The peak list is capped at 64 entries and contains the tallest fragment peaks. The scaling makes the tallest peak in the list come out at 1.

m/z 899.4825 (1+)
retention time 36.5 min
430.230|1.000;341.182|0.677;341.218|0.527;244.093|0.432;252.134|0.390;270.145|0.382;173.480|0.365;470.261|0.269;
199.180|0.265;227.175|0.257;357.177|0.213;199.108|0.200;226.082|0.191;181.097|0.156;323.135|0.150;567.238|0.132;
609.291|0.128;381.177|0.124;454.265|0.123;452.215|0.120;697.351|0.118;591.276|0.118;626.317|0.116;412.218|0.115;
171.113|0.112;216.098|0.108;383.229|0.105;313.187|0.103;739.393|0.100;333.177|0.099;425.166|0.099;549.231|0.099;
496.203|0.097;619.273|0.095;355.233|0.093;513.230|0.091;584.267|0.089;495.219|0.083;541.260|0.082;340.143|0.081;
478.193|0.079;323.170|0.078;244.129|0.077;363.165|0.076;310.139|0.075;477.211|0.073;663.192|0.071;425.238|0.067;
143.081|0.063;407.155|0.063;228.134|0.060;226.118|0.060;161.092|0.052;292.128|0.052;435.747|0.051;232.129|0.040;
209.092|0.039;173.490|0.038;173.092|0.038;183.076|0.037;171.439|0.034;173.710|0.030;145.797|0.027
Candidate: IINEPTAAA
ID confidence: very high, 99%
PTMs: none; Chemical formula: C39H66N10O14; Backbone bonds with an ion: 6 of 8; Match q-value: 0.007; Observed mass: 898.475 Da; Residues whose order the peaks leave open: none
Ions assigned: y2 at 161.092, y3 at 232.129, y4 at 333.177, y5 at 430.230, b2 at 227.175, b3 at 341.218, b4 at 470.261, b7 at 739.393, y2-18 at 143.081, y5-18 at 412.218, y6-18 at 541.260, a2 at 199.180, internal-TAA-18 at 226.118, internal-TAA at 244.129, internal-PTA-18 at 252.134, internal-PTA at 270.145, internal-PTAA at 341.182, internal-INE at 357.177

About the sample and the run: The sample was obtained from Homo sapiens. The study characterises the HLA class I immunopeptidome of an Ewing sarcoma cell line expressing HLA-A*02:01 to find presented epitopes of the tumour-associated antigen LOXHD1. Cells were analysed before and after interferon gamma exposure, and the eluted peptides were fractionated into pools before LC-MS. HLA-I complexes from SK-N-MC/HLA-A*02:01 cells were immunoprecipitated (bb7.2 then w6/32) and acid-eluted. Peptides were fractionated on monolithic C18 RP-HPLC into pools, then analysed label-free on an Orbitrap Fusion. Sample conditions: run type: fraction series; strain: SK-N-MC expressing HLA-A*02:01; material: cells; health: Ewing sarcoma; treatment: untreated; extract: HLA class I peptides (bb7.2 immunoprecipitation); fraction: 9. The peptides were not produced by a protease digestion step. Instrument | Orbitrap Fusion.